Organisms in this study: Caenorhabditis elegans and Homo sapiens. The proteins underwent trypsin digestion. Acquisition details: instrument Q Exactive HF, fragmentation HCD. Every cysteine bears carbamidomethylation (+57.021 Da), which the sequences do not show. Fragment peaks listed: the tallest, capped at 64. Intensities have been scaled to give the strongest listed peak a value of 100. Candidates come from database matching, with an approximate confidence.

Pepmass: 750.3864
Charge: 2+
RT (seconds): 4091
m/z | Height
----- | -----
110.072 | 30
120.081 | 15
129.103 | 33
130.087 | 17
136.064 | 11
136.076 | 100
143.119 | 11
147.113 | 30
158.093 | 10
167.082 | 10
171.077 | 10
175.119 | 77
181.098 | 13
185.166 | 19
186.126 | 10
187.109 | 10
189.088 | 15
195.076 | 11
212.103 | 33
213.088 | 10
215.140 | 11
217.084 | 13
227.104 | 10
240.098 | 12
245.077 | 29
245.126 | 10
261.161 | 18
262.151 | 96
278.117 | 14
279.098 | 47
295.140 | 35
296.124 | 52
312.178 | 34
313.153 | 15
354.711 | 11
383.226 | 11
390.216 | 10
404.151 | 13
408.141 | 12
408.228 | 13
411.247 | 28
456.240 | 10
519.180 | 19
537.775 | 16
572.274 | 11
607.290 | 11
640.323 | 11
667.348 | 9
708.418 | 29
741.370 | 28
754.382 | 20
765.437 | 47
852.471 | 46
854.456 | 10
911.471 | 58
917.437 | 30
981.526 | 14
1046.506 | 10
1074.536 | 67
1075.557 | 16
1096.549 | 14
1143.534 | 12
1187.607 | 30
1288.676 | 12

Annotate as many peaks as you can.
175.12 -> y1 | 640.32 -> y5 | 741.37 -> y6 | 854.46 -> y7 | 911.47 -> y8 | 456.24 -> y8²⁺ | 1074.54 -> y9 | 537.78 -> y9²⁺ | 1187.61 -> y10 | 1288.68 -> y11 | 212.10 -> b2 | 313.15 -> b3 | 158.09 -> y1-NH3 | 195.08 -> b2-NH3 | 295.14 -> b3-H2O | 296.12 -> b3-NH3 | 408.23 -> b4-H2O | 572.27 -> b5-NH3 | 215.14 -> TL internal | 110.07 -> H immonium | 136.08 -> Y immonium

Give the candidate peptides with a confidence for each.
NPTLYGITHEQAR
Confidence: confident
Alternatives: n/a

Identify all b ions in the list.
b2 and b3.

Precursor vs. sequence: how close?
A theoretical m/z of 750.3837 puts the error at +3.6 ppm.

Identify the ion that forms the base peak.
The peak at m/z 136.076 comes from Y immonium, that is, the immonium ion of tyrosine.